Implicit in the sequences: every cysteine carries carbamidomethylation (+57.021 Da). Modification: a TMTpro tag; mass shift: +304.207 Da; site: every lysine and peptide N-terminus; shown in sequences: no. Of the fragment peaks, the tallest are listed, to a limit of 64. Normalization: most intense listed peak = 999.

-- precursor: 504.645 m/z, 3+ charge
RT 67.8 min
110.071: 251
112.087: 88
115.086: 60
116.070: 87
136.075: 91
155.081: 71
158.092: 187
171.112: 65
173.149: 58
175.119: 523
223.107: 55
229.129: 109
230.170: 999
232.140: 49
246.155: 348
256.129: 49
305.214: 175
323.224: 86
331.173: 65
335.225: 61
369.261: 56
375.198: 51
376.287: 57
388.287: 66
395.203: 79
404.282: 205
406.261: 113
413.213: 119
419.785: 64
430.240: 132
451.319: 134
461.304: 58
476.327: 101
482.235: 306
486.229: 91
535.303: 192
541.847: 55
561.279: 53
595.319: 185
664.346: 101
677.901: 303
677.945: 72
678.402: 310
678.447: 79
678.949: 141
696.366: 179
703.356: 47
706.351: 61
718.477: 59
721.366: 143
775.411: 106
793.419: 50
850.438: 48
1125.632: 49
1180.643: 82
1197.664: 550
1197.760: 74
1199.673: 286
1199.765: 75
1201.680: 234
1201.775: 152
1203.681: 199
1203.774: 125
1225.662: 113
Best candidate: KTIMPGTR
Match confidence: 98%
Mods: only the fixed ones; Explained intensity: 18%; Cleavages seen: 5 of 7; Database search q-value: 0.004; Protein: Four and a half LIM domains protein 2 (FHL2, Q14192); Protein positions: 106-113; Taxon: Homo sapiens; Neutral mass: 1510.913 Da
Marked peaks: 112.087: immonium R-NH3, 158.092: y1-NH3, 175.119: y1, 305.214: tag ion, 369.261: b1(2+), 413.213: y4-NH3, 419.785: b2(2+), 430.240: y4, 476.327: b3(2+), 541.847: b4(2+), 561.279: y5, 775.411: y7

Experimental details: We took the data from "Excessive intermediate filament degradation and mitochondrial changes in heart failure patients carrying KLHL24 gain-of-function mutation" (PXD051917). organism=Homo sapiens. Proteins were digested with trypsin. The measurements used Orbitrap Exploris 480 as the mass spectrometer and HCD for fragmentation.